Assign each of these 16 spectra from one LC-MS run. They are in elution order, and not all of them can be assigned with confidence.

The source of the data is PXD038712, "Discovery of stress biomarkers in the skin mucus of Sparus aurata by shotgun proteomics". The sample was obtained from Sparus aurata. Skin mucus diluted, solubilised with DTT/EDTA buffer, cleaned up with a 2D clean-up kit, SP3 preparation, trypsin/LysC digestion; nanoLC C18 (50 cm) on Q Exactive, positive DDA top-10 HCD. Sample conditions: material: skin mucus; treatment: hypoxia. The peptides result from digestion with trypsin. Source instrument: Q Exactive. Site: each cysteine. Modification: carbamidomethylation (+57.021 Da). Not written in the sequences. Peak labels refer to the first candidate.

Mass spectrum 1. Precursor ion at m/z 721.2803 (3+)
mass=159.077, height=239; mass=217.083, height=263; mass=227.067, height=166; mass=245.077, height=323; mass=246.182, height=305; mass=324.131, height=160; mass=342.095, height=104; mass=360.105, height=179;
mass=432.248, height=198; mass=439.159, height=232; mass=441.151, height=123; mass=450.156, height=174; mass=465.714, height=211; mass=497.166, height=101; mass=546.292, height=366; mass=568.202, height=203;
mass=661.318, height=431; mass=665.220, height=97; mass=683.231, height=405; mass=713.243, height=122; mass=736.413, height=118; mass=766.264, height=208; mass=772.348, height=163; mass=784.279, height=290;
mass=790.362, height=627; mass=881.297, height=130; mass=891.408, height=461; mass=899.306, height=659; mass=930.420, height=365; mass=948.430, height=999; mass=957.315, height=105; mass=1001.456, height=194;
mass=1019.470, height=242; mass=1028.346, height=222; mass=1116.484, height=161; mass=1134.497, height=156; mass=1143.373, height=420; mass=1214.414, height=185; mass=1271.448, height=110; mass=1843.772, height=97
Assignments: 246.18 [y2] | 432.25 [y4] | 546.29 [y5] | 661.32 [y6] | 790.36 [y7] | 891.41 [y8] | 948.43 [y9] | 1019.47 [y10] | 1134.50 [y11] | 324.13 [b3] | 439.16 [b4] | 568.20 [b5] | 683.23 [b6] | 784.28 [b7] | 899.31 [b8] | 450.16 [b8^2] | 1028.35 [b9] | 1143.37 [b10] | 1214.41 [b11] | 772.35 [y7-H2O] | 930.42 [y9-H2O] | 465.71 [y9-H2O^2] | 1001.46 [y10-H2O] | 1116.48 [y11-H2O] | 665.22 [b6-H2O] | 766.26 [b7-H2O] | 881.30 [b8-H2O] | 441.15 [b8-H2O^2] | 159.08 [a2] | 217.08 [internal DT] | 227.07 [internal DE-H2O] | 245.08 [internal DE] | 342.10 [internal DED-H2O] | 360.11 [internal DED] | 497.17 [internal HDED]
Interpretation: GEHDEDTDEDAGTEDNGEVK
Assignment confidence: very strong, 99%

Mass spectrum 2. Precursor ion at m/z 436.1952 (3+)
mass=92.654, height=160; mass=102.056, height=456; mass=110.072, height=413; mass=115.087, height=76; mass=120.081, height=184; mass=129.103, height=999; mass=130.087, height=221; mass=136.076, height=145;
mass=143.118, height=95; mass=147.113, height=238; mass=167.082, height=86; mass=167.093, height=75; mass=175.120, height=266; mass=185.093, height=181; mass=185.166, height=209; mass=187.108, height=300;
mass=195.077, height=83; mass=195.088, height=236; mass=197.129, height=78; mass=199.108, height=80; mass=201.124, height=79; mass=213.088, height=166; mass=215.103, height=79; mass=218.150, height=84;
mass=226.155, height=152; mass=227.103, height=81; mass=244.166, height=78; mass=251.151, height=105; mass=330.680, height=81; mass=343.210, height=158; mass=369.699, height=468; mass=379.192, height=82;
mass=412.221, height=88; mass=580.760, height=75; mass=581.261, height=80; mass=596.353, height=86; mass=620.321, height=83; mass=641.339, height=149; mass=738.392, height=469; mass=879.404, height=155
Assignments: 147.11 [y1] | 218.15 [y2] | 130.09 [y1-NH3] | 201.12 [y2-NH3] | 129.10 [a2] | 102.06 [imm. E] | 110.07 [imm. H] | 120.08 [imm. F]
Interpretation: VGHFNEEEM[Oxidation]AK
Assignment confidence: weak, 60%

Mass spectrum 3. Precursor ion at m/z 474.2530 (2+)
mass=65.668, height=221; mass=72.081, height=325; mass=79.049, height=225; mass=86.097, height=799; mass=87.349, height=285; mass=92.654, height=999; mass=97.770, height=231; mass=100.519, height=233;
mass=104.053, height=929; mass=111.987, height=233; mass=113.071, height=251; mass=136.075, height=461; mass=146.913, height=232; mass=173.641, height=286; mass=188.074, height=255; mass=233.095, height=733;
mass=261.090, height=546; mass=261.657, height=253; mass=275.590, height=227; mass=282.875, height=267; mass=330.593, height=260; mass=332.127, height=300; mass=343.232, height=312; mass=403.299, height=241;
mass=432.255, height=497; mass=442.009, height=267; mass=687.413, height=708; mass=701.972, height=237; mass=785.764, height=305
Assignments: 432.26 [y4] | 687.41 [y7] | 261.09 [b2] | 332.13 [b3] | 233.10 [a2] | 72.08 [imm. V] | 86.10 [imm. L/I] | 104.05 [imm. M]
Interpretation: MEAALSAVR
Assignment confidence: strong, 90%

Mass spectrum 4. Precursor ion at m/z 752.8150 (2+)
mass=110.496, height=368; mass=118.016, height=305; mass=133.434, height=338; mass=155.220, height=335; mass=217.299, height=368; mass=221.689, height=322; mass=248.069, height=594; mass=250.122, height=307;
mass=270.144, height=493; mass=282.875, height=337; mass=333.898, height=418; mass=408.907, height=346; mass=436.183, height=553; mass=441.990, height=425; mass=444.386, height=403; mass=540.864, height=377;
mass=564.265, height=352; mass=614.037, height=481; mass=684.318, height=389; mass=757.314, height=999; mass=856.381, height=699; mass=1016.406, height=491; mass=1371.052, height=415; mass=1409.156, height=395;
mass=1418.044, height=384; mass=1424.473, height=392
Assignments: 436.18 [y3] | 757.31 [y6] | 856.38 [y7] | 1016.41 [y8] | 248.07 [b2]
Interpretation: SCLQCVASYCEK
Assignment confidence: strong, 90%

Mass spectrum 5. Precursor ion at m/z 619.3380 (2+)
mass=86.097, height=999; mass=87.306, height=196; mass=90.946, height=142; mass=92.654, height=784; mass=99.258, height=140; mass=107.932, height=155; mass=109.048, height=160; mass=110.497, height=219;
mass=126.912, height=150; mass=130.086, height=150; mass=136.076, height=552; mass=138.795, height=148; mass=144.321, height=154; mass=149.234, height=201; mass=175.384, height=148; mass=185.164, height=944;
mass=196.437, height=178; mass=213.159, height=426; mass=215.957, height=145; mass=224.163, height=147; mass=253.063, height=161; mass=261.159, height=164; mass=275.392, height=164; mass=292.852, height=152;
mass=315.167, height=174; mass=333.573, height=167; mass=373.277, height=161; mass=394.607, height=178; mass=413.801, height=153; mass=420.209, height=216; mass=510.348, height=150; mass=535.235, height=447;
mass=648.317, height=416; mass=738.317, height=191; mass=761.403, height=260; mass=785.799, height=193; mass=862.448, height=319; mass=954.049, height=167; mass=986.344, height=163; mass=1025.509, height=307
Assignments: 420.21 [y4] | 535.24 [y5] | 648.32 [y6] | 761.40 [y7] | 862.45 [y8] | 1025.51 [y9] | 213.16 [b2] | 130.09 [y1-NH3] | 315.17 [y3-H2O] | 185.16 [a2] | 86.10 [imm. L/I] | 136.08 [imm. Y]
Interpretation: VLYTLLDSEGK
Assignment confidence: very strong, 99%

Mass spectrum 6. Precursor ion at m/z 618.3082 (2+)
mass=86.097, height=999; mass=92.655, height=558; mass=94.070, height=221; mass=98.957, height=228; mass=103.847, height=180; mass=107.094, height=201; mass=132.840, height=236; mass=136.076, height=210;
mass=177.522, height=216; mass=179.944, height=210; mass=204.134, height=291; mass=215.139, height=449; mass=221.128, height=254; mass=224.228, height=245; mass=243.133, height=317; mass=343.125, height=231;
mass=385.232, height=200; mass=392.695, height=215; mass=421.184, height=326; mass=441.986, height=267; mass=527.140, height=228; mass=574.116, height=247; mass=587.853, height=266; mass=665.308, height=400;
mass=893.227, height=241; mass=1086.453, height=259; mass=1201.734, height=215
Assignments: 204.13 [y2] | 421.18 [y4] | 665.31 [y6] | 243.13 [b2] | 215.14 [a2] | 86.10 [imm. L/I]
Interpretation: ELLSQMIGCGK
Assignment confidence: strong, 90%

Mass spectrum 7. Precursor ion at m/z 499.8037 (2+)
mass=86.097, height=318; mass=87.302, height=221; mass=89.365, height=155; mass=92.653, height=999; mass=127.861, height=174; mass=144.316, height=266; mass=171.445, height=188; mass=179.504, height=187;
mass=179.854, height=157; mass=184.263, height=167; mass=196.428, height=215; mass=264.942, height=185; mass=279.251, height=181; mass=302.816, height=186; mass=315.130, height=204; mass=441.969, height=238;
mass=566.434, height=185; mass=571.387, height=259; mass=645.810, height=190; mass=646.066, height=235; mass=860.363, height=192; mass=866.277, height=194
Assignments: 571.39 [y5] | 315.13 [b3] | 86.10 [imm. L/I]
Interpretation: NEALVALLR
Assignment confidence: strong, 90%

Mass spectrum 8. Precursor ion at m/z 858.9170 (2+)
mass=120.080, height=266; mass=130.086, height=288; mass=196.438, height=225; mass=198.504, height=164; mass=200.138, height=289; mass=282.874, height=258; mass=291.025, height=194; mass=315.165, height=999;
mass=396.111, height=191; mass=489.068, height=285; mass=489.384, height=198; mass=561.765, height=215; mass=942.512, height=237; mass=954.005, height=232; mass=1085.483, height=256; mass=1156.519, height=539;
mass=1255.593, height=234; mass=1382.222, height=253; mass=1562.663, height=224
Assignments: 1085.48 [y10] | 1156.52 [y11] | 1255.59 [y12] | 315.17 [b3] | 130.09 [y1-NH3] | 120.08 [imm. F]
Interpretation: NSLFVASGQGSLYDMK
Assignment confidence: strong, 90%

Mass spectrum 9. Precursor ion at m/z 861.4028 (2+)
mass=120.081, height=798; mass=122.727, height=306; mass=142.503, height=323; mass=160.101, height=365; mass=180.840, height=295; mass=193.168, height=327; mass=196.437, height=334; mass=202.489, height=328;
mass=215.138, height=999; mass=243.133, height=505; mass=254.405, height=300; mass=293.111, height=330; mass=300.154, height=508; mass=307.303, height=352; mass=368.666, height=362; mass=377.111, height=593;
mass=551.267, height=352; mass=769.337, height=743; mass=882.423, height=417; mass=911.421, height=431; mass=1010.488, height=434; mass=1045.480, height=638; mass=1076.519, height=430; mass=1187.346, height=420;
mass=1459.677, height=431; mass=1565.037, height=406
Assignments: 551.27 [y5] | 769.34 [y7] | 882.42 [y8] | 1045.48 [y9] | 243.13 [b2] | 300.15 [b3] | 215.14 [a2] | 293.11 [internal EY] | 120.08 [imm. F]
Interpretation: LEGTFEYLSMESSTK
Assignment confidence: strong, 90%

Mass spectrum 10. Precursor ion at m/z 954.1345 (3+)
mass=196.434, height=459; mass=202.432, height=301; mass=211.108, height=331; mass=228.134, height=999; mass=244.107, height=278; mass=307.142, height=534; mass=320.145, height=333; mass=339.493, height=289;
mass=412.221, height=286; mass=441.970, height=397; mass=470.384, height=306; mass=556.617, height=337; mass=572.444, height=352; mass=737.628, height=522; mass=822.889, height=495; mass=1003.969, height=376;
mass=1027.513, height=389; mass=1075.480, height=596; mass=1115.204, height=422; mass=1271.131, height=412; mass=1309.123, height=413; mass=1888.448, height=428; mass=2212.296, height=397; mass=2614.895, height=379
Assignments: 307.14 [y2] | 1075.48 [y10] | 228.13 [b2] | 1027.51 [b20^2] | 211.11 [b2-NH3] | 412.22 [b4-H2O]
Interpretation: VQTTFTEPLHAGLGLYGPNGNSAEVCK
Assignment confidence: weak, 60%

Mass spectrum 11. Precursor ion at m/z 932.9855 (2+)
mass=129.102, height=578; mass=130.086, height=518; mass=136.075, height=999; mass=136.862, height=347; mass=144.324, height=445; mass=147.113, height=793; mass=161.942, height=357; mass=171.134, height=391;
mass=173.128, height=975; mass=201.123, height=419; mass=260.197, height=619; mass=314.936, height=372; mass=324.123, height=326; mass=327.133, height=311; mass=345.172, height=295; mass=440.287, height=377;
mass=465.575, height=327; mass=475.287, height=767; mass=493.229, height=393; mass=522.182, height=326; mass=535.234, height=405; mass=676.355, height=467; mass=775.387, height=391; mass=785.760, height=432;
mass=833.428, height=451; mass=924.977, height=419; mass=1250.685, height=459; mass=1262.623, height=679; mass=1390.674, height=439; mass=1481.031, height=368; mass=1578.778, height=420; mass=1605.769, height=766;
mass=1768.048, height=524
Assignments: 147.11 [y1] | 260.20 [y2] | 475.29 [y4] | 201.12 [b2] | 493.23 [b4] | 1262.62 [b10] | 1390.67 [b11] | 1605.77 [b13] | 129.10 [y1-H2O] | 130.09 [y1-NH3] | 173.13 [a2] | 136.08 [imm. Y]
Interpretation: SIYEEELRELQSQIK
Assignment confidence: strong, 90%

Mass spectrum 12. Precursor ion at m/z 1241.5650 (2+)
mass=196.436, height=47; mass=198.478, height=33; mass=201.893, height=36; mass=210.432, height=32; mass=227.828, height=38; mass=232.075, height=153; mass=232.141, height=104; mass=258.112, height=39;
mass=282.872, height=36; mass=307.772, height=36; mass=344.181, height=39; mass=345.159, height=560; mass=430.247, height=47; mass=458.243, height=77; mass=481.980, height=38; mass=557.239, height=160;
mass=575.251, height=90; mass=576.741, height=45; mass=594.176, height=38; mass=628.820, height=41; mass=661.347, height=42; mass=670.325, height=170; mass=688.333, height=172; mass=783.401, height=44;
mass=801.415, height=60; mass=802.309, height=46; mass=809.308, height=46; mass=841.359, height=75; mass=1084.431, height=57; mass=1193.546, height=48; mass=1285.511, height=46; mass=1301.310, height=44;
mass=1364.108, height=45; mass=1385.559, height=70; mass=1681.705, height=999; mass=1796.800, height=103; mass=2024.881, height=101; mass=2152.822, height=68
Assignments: 232.14 [y2] | 809.31 [y7] | 1084.43 [y9] | 1385.56 [y12] | 1681.71 [y16] | 841.36 [y16^2] | 2024.88 [y19] | 232.08 [b2] | 345.16 [b3] | 458.24 [b4] | 688.33 [b6] | 801.42 [b7] | 670.33 [b6-H2O] | 783.40 [b7-H2O] | 430.25 [a4] | 344.18 [internal ITE]
Interpretation: CALITEIPAGATAEFQCNGMDGR
Assignment confidence: strong, 90%

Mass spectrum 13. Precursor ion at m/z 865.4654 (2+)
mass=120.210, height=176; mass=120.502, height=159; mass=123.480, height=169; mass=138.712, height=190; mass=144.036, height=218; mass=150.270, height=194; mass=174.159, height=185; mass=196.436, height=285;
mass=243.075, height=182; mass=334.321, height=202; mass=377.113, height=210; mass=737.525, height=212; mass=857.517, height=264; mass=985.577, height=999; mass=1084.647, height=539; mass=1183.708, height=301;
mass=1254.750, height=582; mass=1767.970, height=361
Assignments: 857.52 [y9] | 985.58 [y11] | 1084.65 [y12] | 1183.71 [y13] | 1254.75 [y14] | 377.11 [b3]
Interpretation: TCDVAVVGAGIVGLATAR
Assignment confidence: strong, 90%

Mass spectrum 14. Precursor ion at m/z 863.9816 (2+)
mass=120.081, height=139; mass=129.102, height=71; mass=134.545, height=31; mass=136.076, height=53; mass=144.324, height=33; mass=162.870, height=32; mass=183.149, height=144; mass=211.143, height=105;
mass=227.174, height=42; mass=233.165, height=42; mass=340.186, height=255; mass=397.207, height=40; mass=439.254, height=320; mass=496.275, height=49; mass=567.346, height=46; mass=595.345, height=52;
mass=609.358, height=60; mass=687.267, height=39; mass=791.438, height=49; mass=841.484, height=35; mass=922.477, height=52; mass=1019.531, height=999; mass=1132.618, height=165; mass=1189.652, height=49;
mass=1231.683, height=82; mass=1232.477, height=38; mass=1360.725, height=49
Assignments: 791.44 [y7] | 922.48 [y8] | 1019.53 [y9] | 1132.62 [y10] | 1231.68 [y11] | 1360.73 [y12] | 496.28 [b5] | 595.35 [b6] | 129.10 [a2] | 567.35 [a6] | 183.15 [internal PI-CO] | 211.14 [internal PI] | 340.19 [internal PIE] | 439.25 [internal VPIE] | 136.08 [imm. Y]
Interpretation: GVPIEVIPMAYVPVSR
Assignment confidence: strong, 90%

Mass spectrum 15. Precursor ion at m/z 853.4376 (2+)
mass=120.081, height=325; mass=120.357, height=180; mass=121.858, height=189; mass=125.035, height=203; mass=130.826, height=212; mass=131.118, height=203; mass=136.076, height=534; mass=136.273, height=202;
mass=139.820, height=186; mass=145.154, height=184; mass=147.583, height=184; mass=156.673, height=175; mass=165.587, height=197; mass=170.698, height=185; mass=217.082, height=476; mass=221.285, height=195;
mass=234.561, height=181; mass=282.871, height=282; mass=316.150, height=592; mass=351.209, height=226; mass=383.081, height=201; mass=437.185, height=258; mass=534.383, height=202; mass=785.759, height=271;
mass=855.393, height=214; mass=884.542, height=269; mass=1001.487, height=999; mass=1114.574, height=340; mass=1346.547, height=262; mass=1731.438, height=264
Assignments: 1001.49 [y8] | 1114.57 [y9] | 217.08 [b2] | 316.15 [b3] | 136.08 [imm. Y]
Interpretation: TDVLYLPEEVDWVK
Assignment confidence: strong, 90%

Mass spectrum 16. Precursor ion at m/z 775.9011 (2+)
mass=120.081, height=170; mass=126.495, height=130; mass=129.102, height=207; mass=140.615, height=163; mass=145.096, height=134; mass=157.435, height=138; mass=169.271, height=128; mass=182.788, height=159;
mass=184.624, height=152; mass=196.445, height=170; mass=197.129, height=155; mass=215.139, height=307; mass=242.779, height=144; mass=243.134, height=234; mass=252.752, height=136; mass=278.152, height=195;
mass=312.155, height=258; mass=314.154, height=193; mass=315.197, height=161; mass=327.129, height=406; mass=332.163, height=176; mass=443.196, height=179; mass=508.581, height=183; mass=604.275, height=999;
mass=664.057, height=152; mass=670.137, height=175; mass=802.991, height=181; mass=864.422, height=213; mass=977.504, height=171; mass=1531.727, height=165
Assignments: 278.15 [y2] | 604.28 [y5] | 864.42 [y7] | 977.50 [y8] | 243.13 [b2] | 129.10 [y1-H2O] | 312.16 [b3-H2O] | 443.20 [b4-H2O] | 215.14 [a2] | 314.15 [internal LSM-H2O] | 327.13 [internal PND] | 332.16 [internal LSM] | 120.08 [imm. F]
Interpretation: ELSMLIFLPNDMK
Assignment confidence: strong, 90%